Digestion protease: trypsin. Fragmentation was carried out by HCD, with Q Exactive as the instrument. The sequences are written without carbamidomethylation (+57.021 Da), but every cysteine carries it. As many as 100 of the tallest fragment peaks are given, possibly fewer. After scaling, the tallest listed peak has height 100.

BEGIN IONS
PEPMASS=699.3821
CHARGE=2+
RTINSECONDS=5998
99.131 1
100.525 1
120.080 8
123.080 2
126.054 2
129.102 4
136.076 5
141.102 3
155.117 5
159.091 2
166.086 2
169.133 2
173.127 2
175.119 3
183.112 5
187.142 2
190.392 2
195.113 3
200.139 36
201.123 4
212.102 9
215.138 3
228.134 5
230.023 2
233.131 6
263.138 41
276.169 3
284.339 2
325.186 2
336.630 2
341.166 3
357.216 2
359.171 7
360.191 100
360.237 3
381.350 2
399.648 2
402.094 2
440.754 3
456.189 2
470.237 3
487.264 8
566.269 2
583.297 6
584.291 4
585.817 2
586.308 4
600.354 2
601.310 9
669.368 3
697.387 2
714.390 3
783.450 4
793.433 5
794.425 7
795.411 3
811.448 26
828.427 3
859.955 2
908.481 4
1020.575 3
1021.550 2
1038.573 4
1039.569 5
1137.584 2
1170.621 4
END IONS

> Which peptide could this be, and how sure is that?
NIPNFKNPLPPF (prob. 99%)

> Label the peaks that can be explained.
y3 (360.191); y2 (263.138); a2 (200.139); internal PN (212.102); internal PNFKN (601.310); internal PNFK (487.264); imm F (120.080); internal PNF (359.171); b2 (228.134); b9 isotope (1039.569); b9 (1038.573); y10 (1170.621); b6 (714.390); b7 (828.427); internal PP (195.113); internal FK (276.169); b9-NH3 (1021.550); b3 (325.186); y10++ (585.817); y1 (166.086)